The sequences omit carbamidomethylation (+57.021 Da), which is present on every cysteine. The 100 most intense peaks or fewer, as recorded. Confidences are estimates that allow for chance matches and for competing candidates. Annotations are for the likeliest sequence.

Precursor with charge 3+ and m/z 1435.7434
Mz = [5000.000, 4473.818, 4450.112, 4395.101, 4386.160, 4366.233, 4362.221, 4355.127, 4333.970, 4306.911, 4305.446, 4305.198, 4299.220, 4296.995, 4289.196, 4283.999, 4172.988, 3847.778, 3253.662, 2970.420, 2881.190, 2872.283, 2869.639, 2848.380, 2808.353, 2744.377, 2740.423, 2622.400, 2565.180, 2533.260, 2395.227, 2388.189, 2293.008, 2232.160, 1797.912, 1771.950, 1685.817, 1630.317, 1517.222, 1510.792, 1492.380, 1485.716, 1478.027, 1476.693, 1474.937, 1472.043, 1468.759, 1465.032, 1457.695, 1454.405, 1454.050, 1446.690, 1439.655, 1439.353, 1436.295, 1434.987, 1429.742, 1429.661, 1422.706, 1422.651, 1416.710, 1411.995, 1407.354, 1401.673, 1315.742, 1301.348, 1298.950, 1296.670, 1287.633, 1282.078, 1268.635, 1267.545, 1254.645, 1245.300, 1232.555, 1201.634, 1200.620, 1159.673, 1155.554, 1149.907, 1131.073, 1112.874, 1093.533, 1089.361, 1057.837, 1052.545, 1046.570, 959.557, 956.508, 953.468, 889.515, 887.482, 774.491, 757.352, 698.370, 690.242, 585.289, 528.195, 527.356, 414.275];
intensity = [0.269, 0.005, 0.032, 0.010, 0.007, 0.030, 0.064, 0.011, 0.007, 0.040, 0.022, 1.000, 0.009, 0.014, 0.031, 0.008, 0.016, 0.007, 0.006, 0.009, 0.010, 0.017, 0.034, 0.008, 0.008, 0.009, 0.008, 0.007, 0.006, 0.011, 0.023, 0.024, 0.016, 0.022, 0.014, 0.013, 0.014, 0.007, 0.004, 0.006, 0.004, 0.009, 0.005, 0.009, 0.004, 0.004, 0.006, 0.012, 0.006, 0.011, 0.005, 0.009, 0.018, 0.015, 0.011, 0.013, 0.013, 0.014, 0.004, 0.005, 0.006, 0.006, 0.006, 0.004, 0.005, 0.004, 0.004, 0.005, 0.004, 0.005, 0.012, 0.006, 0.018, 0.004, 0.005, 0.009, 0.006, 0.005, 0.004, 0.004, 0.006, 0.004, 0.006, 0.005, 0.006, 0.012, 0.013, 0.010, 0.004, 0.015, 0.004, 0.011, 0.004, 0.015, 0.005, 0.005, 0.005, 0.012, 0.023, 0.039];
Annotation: prec+ = 4305.198; y4+ = 414.275; y22+ = 2395.227; y5+ = 527.356; y21+ = 2232.160; y23++ = 1254.645; b7+ = 757.352; b9+ = 953.468; b16+ = 1797.912; y17+ = 1771.950; prec-H2O+++ = 1429.742; b10+ = 1052.545; y29+ = 3253.662
Call: AAIRDDDPVVFLENELIYGQQFAISDEALSPDFVLPIGK (tentative)
Neutral mass: 4304.208 Da

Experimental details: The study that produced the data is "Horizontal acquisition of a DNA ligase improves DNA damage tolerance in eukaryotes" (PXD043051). The sample was sourced from Adineta vaga. Experimental condition: material: whole animal soluble protein extract. Protein cleavage by trypsin. Spectra were acquired on timsTOF Pro.